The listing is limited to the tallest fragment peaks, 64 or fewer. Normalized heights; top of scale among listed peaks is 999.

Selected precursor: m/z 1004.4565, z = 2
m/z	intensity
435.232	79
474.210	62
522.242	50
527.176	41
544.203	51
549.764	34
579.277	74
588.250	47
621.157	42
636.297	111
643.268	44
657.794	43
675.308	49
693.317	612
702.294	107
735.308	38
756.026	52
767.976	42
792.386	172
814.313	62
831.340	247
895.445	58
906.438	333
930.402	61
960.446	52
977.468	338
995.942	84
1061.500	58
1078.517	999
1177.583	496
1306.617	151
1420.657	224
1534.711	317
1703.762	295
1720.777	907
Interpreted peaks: 474.210: b4, 579.277: y6, 588.250: b5, 636.297: y7, 675.308: y8-H2O, 693.317: y8, 702.294: b6, 792.386: y9, 814.313: b7-NH3, 831.340: b7, 906.438: y10, 930.402: b8, 960.446: y11-NH3, 977.468: y11, 995.942: precursor-NH3^2, 1061.500: y12-NH3, 1078.517: y12, 1177.583: y13, 1306.617: y14, 1420.657: y15, 1534.711: y16, 1703.762: y18-NH3, 1720.777: y18
Likeliest peptide: [+57.0215]-MVGENNEVTANVGGGSSSNK, probability 45%; alternatively M[+57.0215]VGENNEVTANVGGGSSSNK, probability 25%
Neutral mass: 2006.898 Da

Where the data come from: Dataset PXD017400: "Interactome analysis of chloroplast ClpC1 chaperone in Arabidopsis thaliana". Organism: Arabidopsis thaliana. Conditions of this sample: material: rosette leaf, StrepTactin affinity eluate. Proteins were subjected to digestion with trypsin. The mass spectrometer was Q Exactive.